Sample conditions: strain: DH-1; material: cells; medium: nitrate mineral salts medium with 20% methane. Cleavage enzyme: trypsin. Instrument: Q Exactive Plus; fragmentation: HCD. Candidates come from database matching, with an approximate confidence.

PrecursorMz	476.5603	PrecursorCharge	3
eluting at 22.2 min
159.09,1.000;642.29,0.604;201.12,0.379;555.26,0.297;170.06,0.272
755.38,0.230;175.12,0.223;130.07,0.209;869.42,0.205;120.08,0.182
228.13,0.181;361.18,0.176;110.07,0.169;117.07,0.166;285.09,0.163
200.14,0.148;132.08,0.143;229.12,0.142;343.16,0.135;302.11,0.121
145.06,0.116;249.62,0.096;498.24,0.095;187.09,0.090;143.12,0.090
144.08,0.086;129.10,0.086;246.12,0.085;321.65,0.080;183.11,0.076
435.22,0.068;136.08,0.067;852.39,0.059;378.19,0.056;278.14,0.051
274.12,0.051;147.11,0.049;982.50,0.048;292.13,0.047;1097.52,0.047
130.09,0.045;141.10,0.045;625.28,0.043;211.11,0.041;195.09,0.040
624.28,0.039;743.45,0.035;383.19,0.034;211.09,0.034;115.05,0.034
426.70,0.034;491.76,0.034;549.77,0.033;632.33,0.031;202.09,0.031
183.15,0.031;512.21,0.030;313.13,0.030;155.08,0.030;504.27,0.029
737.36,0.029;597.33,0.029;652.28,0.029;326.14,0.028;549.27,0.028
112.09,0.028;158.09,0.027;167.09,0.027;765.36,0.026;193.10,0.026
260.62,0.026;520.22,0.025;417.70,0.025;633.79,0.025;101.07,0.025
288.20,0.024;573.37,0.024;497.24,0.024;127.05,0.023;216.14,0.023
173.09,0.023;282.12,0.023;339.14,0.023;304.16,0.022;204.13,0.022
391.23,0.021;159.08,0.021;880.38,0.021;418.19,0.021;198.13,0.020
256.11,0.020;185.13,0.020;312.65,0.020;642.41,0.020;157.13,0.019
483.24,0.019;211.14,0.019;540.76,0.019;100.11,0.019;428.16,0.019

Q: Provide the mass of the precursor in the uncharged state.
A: 1426.659 Da, found by subtracting 1.00728 from the m/z and multiplying the difference by 3.

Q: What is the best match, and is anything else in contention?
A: GSWDLNLSGHGER (very high)

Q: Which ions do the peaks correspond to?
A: 110.07 immonium H, 112.09 immonium R-NH3, 117.07 a2, 127.05 b2-H2O, 145.06 b2, 158.09 y1-NH3, 159.09 immonium W, 167.09 internal GH-CO, 175.12 y1, 183.11 internal LS-H2O, 195.09 internal GH, 200.14 internal LN-CO, 201.12 internal LS, 228.13 internal LN, 229.12 internal DL, 246.12 internal SW-CO, 249.62 y4++, 256.11 internal SW-H2O, 274.12 internal SW, 278.14 y5++, 282.12 internal SGH, 302.11 internal WD, 304.16 y2, 312.65 y6-H2O++, 313.13 b3-H2O, 321.65 y6++, 339.14 internal SGHG, 343.16 internal DLN, 361.18 y3, 378.19 y7++, 426.70 y8-NH3++, 428.16 b4-H2O, 435.22 y8++, 483.24 y9-NH3++, 491.76 y9++, 498.24 y4, 540.76 y10-NH3++, 549.27 y10++, 549.77 y10++ isotope, 555.26 y5, 624.28 y6-H2O, 633.79 y11-NH3++, 642.29 y6, 737.36 y7-H2O, 755.38 y7, 852.39 y8-NH3, 869.42 y8, 982.50 y9, 1097.52 y10

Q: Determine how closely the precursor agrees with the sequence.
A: Referenced to the computed m/z of 476.5603, the error is +0.1 ppm.